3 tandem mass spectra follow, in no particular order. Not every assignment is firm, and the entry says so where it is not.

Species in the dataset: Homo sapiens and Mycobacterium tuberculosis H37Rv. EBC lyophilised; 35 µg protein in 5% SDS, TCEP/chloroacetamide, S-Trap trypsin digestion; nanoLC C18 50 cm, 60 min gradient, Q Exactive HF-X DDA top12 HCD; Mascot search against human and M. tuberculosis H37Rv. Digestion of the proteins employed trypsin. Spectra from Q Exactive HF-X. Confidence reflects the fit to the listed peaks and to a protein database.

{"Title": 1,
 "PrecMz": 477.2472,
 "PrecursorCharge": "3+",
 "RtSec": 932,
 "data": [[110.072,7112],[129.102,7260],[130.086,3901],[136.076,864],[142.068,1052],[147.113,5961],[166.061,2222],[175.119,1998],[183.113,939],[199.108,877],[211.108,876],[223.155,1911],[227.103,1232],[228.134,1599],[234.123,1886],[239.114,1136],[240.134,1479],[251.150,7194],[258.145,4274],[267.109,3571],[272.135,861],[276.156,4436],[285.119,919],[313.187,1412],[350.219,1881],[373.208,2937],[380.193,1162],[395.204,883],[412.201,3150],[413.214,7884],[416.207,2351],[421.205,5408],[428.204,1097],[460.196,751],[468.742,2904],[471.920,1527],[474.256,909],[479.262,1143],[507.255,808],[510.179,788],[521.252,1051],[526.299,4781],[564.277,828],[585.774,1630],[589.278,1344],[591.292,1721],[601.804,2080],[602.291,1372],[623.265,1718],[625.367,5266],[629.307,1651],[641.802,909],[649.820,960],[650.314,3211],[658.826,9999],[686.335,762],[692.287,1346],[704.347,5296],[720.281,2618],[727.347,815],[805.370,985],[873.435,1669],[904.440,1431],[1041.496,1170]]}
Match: QVNAIVDE(+57.02)VEEK (0.15) / QVNAIVDEVE(+57.02)EK (0.15) / QVNAIVD(+57.02)EVEEK (0.10)
Same sequence; the site is what is uncertain.
Explained peaks, assuming the first: y1-H2O (129.102); y1-NH3 (130.086); y1 (147.113); b2-NH3 (211.108); b2 (228.134); y2-H2O (258.145); y2 (276.156); b4-H2O (395.204); b4 (413.214); b5 (526.299); y10^2 (601.804); b6 (625.367); y6 (805.370); y7 (904.440)

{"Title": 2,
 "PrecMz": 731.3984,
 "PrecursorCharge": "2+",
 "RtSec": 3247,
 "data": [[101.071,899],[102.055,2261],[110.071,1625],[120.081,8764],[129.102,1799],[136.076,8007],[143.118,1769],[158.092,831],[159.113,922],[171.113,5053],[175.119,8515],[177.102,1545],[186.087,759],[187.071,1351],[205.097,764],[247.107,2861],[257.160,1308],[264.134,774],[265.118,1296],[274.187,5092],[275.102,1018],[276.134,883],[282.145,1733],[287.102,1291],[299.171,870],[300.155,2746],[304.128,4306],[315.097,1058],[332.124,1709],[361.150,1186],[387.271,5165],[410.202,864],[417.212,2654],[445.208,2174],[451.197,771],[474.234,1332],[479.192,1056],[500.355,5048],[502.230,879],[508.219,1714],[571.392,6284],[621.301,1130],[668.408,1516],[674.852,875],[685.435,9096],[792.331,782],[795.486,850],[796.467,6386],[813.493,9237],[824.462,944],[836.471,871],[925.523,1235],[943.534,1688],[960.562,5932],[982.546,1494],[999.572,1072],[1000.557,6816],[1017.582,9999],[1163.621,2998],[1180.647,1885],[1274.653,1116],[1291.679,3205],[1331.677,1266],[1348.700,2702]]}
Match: LGE(-18.01)YGFQNALIVR (0.90)
Explained peaks: imm Q (101.071); imm F (120.081); imm Y (136.076); a2 (143.118); y1-NH3 (158.092); b2 (171.113); y1 (175.119); int(GF-CO) (177.102); int(NA) (186.087); int(GF) (205.097); int(E(-18.01)Y-CO) (247.107); y2-NH3 (257.160); b3-H2O (264.134); y2 (274.187); int(E(-18.01)Y) (275.102); int(FQ) (276.134); b3 (282.145); int(NAL) (299.171); int(GE(-18.01)Y) (332.124); y3 (387.271); a4 (417.212); b4 (445.208); a5 (474.234); int(E(-18.01)YGF) (479.192); y4 (500.355); b5 (502.230); y5 (571.392); y6-NH3 (668.408); y12^2 (674.852); y6 (685.435); y7-NH3 (796.467); y7 (813.493); y8-NH3 (943.534); y8 (960.562); y9-NH3 (1000.557); y9 (1017.582); y10-NH3 (1163.621); y10 (1180.647); y11-NH3 (1274.653); y11 (1291.679); y12-NH3 (1331.677); y12 (1348.700)

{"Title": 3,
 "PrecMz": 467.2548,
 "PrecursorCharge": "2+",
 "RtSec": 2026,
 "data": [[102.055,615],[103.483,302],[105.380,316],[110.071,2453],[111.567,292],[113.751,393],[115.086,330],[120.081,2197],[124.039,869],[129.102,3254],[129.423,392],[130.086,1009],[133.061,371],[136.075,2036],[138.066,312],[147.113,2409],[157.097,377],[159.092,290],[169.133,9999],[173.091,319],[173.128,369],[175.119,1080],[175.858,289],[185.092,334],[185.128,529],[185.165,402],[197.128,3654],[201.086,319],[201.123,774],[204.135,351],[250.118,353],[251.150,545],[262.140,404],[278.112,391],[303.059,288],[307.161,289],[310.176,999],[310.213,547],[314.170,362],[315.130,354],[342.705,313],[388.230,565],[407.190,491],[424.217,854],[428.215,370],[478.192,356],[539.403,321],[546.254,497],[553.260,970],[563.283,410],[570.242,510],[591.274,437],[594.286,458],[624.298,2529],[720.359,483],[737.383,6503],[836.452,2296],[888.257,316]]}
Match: PVLAENYK (0.99)
Explained peaks: imm E (102.055); y1-H2O (129.102); y1-NH3 (130.086); imm Y (136.075); y1 (147.113); a2 (169.133); int(AE-CO) (173.091); int(LA) (185.128); b2 (197.128); int(AE) (201.086); int(NY-CO) (250.118); int(NY) (278.112); y2 (310.176); b3 (310.213); int(LAE) (314.170); int(AEN) (315.130); y3-NH3 (407.190); y3 (424.217); int(LAEN) (428.215); int(AENY) (478.192); y4 (553.260); y5 (624.298); y6-NH3 (720.359); y6 (737.383); y7 (836.452)